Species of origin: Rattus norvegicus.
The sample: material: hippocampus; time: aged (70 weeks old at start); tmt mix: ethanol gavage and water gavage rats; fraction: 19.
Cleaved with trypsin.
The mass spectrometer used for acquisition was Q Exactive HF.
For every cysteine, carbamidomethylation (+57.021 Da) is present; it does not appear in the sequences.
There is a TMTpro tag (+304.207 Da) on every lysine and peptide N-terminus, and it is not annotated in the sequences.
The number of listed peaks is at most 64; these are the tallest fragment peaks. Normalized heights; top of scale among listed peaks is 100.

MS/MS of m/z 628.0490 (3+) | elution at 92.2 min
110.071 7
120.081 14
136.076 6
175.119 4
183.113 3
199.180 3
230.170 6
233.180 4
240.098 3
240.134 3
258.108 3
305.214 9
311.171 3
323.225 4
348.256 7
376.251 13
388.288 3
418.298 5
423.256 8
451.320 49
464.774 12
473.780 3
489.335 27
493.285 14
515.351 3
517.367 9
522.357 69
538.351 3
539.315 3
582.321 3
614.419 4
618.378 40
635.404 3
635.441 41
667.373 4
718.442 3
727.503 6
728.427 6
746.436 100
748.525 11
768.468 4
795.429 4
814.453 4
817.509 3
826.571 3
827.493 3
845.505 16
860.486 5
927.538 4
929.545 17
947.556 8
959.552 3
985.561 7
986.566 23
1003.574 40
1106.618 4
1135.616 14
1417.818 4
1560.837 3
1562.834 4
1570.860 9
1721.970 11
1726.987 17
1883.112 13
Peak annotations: 240.098 [EQ-18 internal], 258.108 [EQ internal], 305.214 [whole tag], 348.256 [a1], 376.251 [b1], 451.320 [y1], 489.335 [b2], 522.357 [y2], 618.378 [b3], 635.441 [y3], 718.442 [a4], 728.427 [b4-18], 746.436 [b4], 748.525 [y4], 817.509 [a5], 827.493 [b5-18], 845.505 [b5], 985.561 [b7-18], 1003.574 [b7]
Best candidate: AIEQVTGMLLAK (99%)
PTMs: only the fixed ones
Precursor error: -0.1 ppm
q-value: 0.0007
Observed mass: 1881.125 Da
Residues whose order the peaks leave open: T6-G7